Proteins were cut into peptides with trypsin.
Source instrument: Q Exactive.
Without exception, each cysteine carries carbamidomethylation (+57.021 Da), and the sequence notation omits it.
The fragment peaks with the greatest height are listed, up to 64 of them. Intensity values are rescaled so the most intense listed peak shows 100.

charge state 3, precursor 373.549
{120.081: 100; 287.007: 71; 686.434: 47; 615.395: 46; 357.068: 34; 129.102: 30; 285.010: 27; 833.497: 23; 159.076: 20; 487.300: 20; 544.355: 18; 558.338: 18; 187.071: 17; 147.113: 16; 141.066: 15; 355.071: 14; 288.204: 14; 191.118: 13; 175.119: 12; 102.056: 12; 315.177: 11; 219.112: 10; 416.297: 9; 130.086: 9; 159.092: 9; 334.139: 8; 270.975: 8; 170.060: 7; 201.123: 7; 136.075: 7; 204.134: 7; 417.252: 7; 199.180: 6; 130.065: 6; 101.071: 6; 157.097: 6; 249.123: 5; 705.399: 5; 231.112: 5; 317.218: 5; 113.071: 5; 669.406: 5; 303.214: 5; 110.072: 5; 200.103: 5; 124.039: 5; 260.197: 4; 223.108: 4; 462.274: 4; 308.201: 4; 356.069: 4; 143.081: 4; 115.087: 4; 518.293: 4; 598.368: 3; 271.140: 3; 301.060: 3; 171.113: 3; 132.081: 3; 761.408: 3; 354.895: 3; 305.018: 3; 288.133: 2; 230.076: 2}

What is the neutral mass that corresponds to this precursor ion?
Subtract 1.00728 from the m/z and multiply the result by 3: 1117.625 Da.

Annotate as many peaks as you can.
* 147.11 = y1 +K
* 303.21 = y2 +R
* 416.30 = y3 +I
* 544.36 = y4 +Q
* 615.40 = y5 +A
* 308.20 = y5++
* 686.43 = y6 +A
* 833.50 = y7 +F
* 417.25 = y7++
* 157.10 = b2 +VG
* 130.09 = y1-NH3
* 598.37 = y5-NH3
* 669.41 = y6-NH3
* 129.10 = a2
* 115.09 = int(AA-CO)
* 143.08 = int(AA)
* 159.08 = int(GE-CO)
* 187.07 = int(GE)
* 191.12 = int(FA-CO)
* 200.10 = int(AQ)
* 219.11 = int(FA)
* 271.14 = int(AAQ)
* 334.14 = int(GEF)
* 101.07 = imm. Q
* 102.06 = imm. E
* 120.08 = imm. F

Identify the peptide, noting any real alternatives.
  VGEFAAQIRK (0.99)

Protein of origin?
Large ribosomal subunit protein uL6 (rplF, A0A0B7H039, Treponema phagedenis), residues 141 to 150; the same sequence is also encoded elsewhere (other genes: 1).

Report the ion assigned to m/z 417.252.
m/z 417.252 is y7++: the last 7 residues (FAAQIRK), charge 2+.

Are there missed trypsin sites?
Number missed: 1, directly after R9.